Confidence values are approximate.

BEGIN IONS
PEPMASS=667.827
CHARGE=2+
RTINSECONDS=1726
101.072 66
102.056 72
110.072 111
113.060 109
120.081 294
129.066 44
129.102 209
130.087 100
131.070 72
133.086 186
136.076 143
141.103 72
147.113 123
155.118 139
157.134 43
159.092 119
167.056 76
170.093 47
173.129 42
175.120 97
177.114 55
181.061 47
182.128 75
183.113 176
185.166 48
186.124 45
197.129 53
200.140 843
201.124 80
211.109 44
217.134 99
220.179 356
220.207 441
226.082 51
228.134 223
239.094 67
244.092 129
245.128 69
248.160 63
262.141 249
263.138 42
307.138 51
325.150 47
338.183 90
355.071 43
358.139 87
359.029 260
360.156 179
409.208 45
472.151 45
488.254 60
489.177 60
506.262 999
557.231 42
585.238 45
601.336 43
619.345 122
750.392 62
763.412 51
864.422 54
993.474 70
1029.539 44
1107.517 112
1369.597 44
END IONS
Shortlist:
  NLNENMLPFDK: 99%
Modifications: none
Monoisotopic mass: 1333.6336 Da
Share of listed intensity explained: 55%
Protein match: Glideosome-associated protein with multiple-membrane spans GAPM2B (BN1205_000130, B9PZW3)
Protein's organism: Toxoplasma gondii
Peak assignments: 147.113 (y1), 262.141 (y2), 409.208 (y3), 506.262 (y4), 619.345 (y5), 750.392 (y6), 864.422 (y7), 993.474 (y8), 1107.517 (y9), 228.134 (b2), 129.102 (y1-H2O), 130.087 (y1-NH3), 488.254 (y4-H2O), 601.336 (y5-H2O), 211.109 (b2-NH3), 325.150 (b3-NH3), 200.140 (a2), 217.134 (internal-PF-CO), 226.082 (internal-NE-H2O), 244.092 (internal-NE), 245.128 (internal-PF), 358.139 (internal-NEN), 360.156 (internal-PFD), 489.177 (internal-NENM), 102.056 (imm(E)), 120.081 (imm(F))

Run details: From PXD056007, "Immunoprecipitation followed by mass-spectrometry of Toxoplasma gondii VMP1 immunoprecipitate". Taxonomy: Toxoplasma gondii RH. Experimental condition: strain: RH TIR1; material: tachyzoites grown in human foreskin fibroblasts; genotype: VMP1 auxin-inducible degron, HA-tagged; treatment: no auxin (IAA); time: 48 h post-infection; extract: anti-HA immunoprecipitate. The digest was prepared with trypsin. Fragment spectra were generated by HCD and measured on Q Exactive HF.